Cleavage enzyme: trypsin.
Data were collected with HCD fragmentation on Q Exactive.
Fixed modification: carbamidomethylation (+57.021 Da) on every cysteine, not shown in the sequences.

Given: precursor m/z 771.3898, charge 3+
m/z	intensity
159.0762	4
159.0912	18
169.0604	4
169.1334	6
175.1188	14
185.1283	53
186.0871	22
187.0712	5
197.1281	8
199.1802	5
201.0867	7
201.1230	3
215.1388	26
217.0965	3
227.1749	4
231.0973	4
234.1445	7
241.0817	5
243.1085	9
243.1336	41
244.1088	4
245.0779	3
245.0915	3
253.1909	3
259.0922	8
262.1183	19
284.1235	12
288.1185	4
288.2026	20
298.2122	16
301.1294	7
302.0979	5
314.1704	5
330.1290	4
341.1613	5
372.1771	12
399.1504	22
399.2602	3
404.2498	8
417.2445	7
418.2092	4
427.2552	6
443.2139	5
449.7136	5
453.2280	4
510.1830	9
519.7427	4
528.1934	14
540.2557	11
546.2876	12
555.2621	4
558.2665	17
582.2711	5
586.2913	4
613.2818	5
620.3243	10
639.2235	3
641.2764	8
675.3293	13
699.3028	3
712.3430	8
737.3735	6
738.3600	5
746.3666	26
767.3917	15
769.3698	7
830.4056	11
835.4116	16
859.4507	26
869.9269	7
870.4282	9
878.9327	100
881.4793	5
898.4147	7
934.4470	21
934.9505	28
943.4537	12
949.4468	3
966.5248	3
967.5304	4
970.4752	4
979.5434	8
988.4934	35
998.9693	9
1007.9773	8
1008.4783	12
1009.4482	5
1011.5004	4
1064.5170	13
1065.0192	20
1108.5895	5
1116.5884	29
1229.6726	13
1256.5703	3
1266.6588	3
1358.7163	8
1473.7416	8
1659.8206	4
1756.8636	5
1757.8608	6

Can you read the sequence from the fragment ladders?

The precursor at m/z 771.3898, charge 3+, has a neutral mass of 2311.148 Da.

y ladder from the C-terminus, baseline water + proton = 19.018:
y1 175.1188: +156.1010 = R
y2 288.2026: +113.0838 = L/I
y3 417.2445: +129.0419 = E
y4 546.2876: +129.0431 = E
y5 675.3293: +129.0417 = E
y6 746.3666: +71.0373 = A
y7 859.4507: +113.0841 = L/I
y8 988.4934: +129.0427 = E
y9 1116.5884: +128.0950 = K
y10 1229.6726: +113.0842 = L/I
y11 1358.7163: +129.0437 = E
y12 1473.7416: +115.0253 = D
y 1756.8636: +283.1220 = tentatively P + W, order unknown
Final y -> MH+: 555.29 = a stretch of undetermined residues

b series, N-terminal residue first, counted from a proton (1.007):
b2 185.1283: +184.1210 = tentatively A + L/I, order unknown
b3 298.2122: +113.0839 = L/I
b4 427.2552: +129.0430 = E

Given the precursor mass, the b ion at 427.2552 and the y ion at 1756.8636 break bonds that are 129.04 apart: E

So far the sequence reads [184.1210 Da]LEE[283.1220 Da]DELKELAEEELR, with masses in place of the unread parts. Any L could be I.

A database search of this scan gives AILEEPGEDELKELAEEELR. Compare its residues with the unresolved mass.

184.1210 Da is AI, whose residues add up to 184.121.
283.1220 Da is PGE, whose residues add up to 283.117.
Whole peptide: calculated 2311.143 Da, measured 2311.148.

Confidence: secure, 99%
Assigned peaks:
- y1, 175.1188
- y2, 288.2026
- y3, 417.2445
- y4, 546.2876
- y5, 675.3293
- y6, 746.3666
- y7, 859.4507
- y8, 988.4934
- y9, 1116.5884
- y10, 1229.6726
- y11, 1358.7163
- y12, 1473.7416
- y12(2+), 737.3735
- y14(2+), 830.4056
- y15, 1756.8636
- y15(2+), 878.9327
- y16(2+), 943.4537
- y17(2+), 1007.9773
- y18(2+), 1064.5170
- b2, 185.1283
- b3, 298.2122
- b4, 427.2552
- y8-H2O, 970.4752
- y15-H2O(2+), 869.9269
- y16-H2O(2+), 934.4470
- y17-H2O(2+), 998.9693
- a4, 399.2602
- internal GE-CO, 159.0762
- internal GE-H2O, 169.0604
- internal GE, 187.0712
- internal IL-CO, 199.1802
- internal AE, 201.0867
- internal LE-CO, 215.1388
- internal IL, 227.1749
- internal EE-CO, 231.0973
- internal EE-H2O, 241.0817
- internal LE, 243.1336
- internal ED, 245.0779
- internal EE, 259.0922
- internal EPG, 284.1235
- internal GED, 302.0979
- internal ELA, 314.1704
- internal AEE, 330.1290
- internal LEE, 372.1771
- internal PGED, 399.1504
- internal ELAE, 443.2139
- internal PGEDE, 528.1934
- internal PGEDEL, 641.2764
- y15-H2O(2+) 13C, 870.4282
- y16-H2O(2+) 13C, 934.9505
- y17(2+) 13C, 1008.4783
- y18(2+) 13C, 1065.0192
- y15 13C, 1757.8608